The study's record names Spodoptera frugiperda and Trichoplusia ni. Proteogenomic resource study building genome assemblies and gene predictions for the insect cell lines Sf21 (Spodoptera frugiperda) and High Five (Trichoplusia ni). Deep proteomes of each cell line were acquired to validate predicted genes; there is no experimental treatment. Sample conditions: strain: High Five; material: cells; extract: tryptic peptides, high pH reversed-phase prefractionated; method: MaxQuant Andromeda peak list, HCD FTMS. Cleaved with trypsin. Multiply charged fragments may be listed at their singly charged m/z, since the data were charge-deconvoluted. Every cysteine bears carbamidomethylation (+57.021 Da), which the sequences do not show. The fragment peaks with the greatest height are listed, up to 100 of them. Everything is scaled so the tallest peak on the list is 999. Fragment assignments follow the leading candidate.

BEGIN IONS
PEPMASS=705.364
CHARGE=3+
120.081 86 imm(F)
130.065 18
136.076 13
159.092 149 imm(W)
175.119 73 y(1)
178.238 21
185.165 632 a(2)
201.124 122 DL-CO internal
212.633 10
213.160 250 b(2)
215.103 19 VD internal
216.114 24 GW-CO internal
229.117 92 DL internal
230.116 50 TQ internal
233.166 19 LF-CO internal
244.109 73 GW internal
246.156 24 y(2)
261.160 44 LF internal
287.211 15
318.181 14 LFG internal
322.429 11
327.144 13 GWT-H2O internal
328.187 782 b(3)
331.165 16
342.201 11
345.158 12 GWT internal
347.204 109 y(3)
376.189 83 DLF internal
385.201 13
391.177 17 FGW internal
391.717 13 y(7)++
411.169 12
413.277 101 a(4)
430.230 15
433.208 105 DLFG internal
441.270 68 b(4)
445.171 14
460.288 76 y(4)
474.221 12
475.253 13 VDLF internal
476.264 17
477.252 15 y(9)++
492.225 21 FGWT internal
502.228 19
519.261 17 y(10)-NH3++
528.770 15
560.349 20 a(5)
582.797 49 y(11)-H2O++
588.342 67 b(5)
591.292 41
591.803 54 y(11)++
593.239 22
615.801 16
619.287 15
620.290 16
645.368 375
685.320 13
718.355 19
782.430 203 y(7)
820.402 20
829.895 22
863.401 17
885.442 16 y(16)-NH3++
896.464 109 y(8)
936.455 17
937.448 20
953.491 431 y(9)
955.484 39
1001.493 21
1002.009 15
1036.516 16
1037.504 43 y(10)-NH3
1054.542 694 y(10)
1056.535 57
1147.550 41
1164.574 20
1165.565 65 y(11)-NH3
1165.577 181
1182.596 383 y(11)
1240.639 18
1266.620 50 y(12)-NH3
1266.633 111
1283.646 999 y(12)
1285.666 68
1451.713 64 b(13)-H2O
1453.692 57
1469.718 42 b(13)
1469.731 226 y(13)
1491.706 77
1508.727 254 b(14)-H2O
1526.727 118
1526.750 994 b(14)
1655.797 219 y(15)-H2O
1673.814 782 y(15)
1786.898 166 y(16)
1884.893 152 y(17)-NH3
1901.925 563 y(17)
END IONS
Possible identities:
1. LVDLFGWTQTGNHGQITAR, secure
Modified residues: none | Molecular formula: C94H144N28O28 | Calculated mass: 2113.0705 Da | Intensity explained: 85% | Cleavages seen: 17 of 18 | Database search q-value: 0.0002 | Order taken from the database: L1-V2